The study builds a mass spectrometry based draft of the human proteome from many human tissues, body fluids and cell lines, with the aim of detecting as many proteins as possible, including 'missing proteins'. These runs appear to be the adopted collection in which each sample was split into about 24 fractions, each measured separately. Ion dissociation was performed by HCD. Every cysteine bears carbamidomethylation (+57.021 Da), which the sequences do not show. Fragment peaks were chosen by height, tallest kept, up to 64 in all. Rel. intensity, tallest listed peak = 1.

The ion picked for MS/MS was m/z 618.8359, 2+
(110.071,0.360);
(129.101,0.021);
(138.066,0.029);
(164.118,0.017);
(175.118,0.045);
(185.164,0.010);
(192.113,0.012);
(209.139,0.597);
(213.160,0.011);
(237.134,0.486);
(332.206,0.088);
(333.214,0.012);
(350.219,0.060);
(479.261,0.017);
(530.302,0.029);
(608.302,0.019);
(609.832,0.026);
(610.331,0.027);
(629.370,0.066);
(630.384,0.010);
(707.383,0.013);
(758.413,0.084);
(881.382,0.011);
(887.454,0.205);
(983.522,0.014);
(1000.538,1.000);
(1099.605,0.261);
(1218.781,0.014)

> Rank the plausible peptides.
1. HVLEEVQQVR (near certain)

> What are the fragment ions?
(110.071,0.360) immonium H;
(129.101,0.021) ?;
(138.066,0.029) ?;
(164.118,0.017) ?;
(175.118,0.045) y1;
(185.164,0.010) int. VL-CO;
(192.113,0.012) ?;
(209.139,0.597) a2;
(213.160,0.011) int. VL;
(237.134,0.486) b2;
(332.206,0.088) b3-H2O;
(333.214,0.012) ?;
(350.219,0.060) b3;
(479.261,0.017) b4;
(530.302,0.029) y4;
(608.302,0.019) b5;
(609.832,0.026) p-H2O^2;
(610.331,0.027) p-H2O^2 M+1;
(629.370,0.066) y5;
(630.384,0.010) ?;
(707.383,0.013) ?;
(758.413,0.084) y6;
(881.382,0.011) ?;
(887.454,0.205) y7;
(983.522,0.014) ?;
(1000.538,1.000) y8;
(1099.605,0.261) y9;
(1218.781,0.014) ?

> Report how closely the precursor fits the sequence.
Referenced to the computed m/z of 618.8384, the error is -4.0 ppm.